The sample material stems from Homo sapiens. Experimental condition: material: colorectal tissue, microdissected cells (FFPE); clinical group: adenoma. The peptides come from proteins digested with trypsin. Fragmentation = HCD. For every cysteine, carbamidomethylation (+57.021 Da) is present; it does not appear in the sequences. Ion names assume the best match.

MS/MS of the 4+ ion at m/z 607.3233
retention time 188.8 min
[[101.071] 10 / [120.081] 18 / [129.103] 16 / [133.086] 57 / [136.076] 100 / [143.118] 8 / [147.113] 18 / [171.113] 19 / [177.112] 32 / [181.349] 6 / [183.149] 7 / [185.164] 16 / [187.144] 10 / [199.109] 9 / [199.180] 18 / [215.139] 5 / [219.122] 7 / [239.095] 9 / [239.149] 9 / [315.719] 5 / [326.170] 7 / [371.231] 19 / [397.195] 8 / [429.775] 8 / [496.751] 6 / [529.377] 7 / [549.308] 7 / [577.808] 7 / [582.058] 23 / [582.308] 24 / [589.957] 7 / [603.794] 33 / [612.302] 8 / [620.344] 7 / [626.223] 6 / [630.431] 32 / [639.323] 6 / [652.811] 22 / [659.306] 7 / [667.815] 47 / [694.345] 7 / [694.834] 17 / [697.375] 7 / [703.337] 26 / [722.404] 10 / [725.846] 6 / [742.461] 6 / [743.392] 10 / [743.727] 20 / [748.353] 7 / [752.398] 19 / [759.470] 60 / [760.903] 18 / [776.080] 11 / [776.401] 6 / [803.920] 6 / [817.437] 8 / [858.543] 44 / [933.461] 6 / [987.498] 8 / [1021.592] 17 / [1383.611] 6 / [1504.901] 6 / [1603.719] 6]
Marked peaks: {"y1+": 147.113, "y4+": 529.377, "y5+": 630.431, "y5++": 315.719, "y6+": 759.470, "y7+": 858.543, "y7++": 429.775, "y8+": 1021.592, "y13++": 760.903, "y14++": 817.437, "y19+++": 743.392, "y20++++": 582.058, "b2+": 199.109, "b7++": 397.195, "b11++": 603.794, "b12++": 667.815, "b13++": 703.337, "y1-H2O+": 129.103, "y6-H2O++": 371.231, "y13-NH3++": 752.398, "b12-NH3++": 659.306, "b13-H2O++": 694.345, "b13-NH3++": 694.834, "a2+": 171.113, "internal TL-CO": 187.144, "internal TL": 215.139, "internal PLD": 326.170, "imm Q": 101.071, "imm Y": 136.076, "y20++++ isotope": 582.308, "y19+++ isotope": 743.727}
Best hit: TPLDQHTLQGDQAYVETIRLK
Confidence in the match: 0.99
Modifications: none; Share of listed intensity explained: 65%; Bond coverage: 12 of 20; Precursor neutral mass: 2425.264 Da; Order taken from the database: L3-T7, Q9-D11, I18-L20